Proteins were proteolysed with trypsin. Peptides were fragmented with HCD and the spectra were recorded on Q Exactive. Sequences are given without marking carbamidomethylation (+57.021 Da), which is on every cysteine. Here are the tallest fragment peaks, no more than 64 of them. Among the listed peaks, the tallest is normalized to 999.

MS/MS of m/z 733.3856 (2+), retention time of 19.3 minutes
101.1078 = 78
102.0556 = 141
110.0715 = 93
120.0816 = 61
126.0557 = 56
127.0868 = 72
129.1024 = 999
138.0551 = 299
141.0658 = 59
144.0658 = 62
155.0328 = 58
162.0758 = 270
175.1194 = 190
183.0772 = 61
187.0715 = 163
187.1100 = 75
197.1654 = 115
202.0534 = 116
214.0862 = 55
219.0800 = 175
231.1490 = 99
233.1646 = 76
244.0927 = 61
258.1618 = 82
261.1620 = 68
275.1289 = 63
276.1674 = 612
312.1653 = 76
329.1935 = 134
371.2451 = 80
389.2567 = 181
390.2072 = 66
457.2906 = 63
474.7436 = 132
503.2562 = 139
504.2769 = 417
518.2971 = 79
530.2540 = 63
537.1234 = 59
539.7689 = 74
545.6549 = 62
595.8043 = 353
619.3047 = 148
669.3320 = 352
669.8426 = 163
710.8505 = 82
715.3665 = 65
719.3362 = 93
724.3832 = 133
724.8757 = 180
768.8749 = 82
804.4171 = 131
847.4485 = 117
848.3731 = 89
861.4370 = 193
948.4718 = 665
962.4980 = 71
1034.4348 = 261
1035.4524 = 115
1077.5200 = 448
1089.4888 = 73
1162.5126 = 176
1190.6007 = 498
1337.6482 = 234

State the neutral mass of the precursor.
1464.757 Da, obtained as 2 × (m/z − 1.00728).

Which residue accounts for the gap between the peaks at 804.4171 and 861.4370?
The residue matching the gap of 57.0199 is glycine (G), residue mass 57.0215.

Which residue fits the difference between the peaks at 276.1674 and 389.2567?
Delta = 113.0893; match: leucine or isoleucine (L/I) (residue mass 113.0841).

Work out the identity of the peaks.
175.1194 is y1, 504.2769 is y4, 619.3047 is y5, 804.4171 is y7, 861.4370 is y8, 948.4718 is y9, 474.7436 is y9^2, 1077.5200 is y10, 1337.6482 is y12, 669.3320 is y12^2, 276.1674 is b2, 389.2567 is b3, 518.2971 is b4, 962.4980 is b9, 1190.6007 is b11, 595.8043 is b11^2, 530.2540 is y10-H2O^2, 258.1618 is b2-H2O, 371.2451 is b3-H2O, 101.1078 is a1, 724.3832 is parent-H2O^2, 724.8757 is parent-NH3^2, 102.0556 is imm(E), 120.0816 is imm(F)

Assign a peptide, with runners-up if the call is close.
1) KFLESGGKDVETR (prob. 99%)